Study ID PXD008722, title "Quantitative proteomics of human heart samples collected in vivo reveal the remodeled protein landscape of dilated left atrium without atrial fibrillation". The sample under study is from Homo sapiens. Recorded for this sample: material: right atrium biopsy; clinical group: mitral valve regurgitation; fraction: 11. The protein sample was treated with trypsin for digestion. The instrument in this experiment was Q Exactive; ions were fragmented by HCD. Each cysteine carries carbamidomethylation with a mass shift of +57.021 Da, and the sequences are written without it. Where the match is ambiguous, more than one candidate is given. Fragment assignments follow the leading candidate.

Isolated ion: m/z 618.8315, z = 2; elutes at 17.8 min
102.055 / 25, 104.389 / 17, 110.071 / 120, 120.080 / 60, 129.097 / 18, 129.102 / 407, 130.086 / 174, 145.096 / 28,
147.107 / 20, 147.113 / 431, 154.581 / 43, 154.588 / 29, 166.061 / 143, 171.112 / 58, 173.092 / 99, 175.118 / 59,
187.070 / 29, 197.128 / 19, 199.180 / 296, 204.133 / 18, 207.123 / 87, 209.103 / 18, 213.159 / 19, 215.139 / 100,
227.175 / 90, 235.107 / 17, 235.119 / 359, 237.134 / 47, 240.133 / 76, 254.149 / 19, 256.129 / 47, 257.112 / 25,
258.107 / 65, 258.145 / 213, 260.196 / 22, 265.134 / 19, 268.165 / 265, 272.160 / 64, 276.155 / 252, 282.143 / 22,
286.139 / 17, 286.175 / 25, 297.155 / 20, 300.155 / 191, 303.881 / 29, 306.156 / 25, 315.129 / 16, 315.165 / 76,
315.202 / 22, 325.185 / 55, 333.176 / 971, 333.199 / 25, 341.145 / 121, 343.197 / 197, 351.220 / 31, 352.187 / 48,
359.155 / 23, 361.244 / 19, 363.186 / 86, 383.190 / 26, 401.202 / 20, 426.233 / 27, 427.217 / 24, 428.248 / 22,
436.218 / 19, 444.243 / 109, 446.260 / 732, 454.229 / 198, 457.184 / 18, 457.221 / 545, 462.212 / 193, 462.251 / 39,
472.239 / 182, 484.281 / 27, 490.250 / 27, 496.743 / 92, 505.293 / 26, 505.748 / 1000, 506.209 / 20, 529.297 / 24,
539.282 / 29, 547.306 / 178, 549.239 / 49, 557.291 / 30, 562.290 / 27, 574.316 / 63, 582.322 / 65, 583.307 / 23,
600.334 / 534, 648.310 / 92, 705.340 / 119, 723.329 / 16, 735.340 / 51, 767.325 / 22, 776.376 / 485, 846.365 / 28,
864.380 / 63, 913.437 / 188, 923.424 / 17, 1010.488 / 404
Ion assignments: y(1) +K at 147.11; y(2) +Q[Deamidated] at 276.16; y(3) +S at 363.19; y(4) +V at 462.25; y(6) +NE at 705.34; y(7) +A at 776.38; y(8) +H at 913.44; y(8)^2+ at 457.22; y(9) +P at 1010.49; y(9)^2+ at 505.75; y(10)^2+ +L at 562.29; b(2) +LL at 227.18; y(1)-18 at 129.10; y(1)-17 at 130.09; y(2)-18 at 258.15; y(4)-18 at 444.24; y(9)-18^2+ at 496.74; a(2) at 199.18; int(PHA) at 306.16; int(ANE) at 315.13; int(PHANE) at 549.24; int(PHANEV) at 648.31; imm E at 102.06; imm H at 110.07
Best hit: LLPHANEVSQ[Deamidated]K 99%
Modified residues: deamidation on Q10
Molecular formula: C54H89N15O18
Precursor mass error: -2.1 ppm
Intensity explained: 45%
Protein's organism: Homo sapiens
Observed mass: 1235.648 Da
Order not shown by the fragments: N6-E7